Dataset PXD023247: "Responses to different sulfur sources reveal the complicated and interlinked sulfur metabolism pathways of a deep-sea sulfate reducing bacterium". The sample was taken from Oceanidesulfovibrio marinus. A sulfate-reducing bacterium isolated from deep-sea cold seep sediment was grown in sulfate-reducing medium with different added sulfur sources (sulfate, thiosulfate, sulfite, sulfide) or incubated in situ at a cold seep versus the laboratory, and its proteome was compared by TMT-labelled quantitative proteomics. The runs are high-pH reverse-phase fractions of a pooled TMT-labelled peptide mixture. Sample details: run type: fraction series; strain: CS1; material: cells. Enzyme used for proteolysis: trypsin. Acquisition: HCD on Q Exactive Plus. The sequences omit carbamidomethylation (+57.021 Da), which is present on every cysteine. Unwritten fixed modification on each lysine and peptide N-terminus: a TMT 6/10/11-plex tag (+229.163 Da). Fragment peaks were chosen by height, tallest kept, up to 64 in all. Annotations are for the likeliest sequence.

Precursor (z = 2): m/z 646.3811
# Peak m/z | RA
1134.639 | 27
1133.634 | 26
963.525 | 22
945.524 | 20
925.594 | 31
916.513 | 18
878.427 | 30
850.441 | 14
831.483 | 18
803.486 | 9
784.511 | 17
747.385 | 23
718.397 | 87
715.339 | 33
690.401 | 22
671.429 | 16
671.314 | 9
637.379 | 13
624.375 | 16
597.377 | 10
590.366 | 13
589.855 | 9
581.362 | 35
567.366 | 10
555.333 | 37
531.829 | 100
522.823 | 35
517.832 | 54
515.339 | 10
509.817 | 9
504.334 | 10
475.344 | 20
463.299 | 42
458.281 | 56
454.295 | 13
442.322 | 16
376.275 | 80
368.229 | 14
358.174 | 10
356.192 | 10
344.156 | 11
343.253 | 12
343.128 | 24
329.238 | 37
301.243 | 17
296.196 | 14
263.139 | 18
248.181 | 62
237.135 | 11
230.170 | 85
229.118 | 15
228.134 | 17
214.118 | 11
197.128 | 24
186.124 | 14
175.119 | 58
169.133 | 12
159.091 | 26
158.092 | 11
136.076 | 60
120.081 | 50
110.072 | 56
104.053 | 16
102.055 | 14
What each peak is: 102.055 -> immonium E; 120.081 -> immonium F; 158.092 -> y1-NH3; 175.119 -> y1; 230.170 -> whole tag; 301.243 -> a1; 329.238 -> b1; 344.156 -> y3-NH3; 442.322 -> b2; 637.379 -> p-H2O²⁺; 671.429 -> b4; 784.511 -> b5; 850.441 -> y7; 963.525 -> y8
Interpretation: VITQLFGER
Reliability: confident
Other possibilities: none found
Theoretical neutral mass: 1290.7499 Da; Precursor mass error: -1.7 ppm; Explained intensity: 22%; Cleavages seen: 5 of 8; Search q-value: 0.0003; From protein: Pyruvate:ferredoxin oxidoreductase (nifJ, A0ABX6NC80); Location: 820-828; Order not fixed by the main ion series: T3-Q4, F6-E8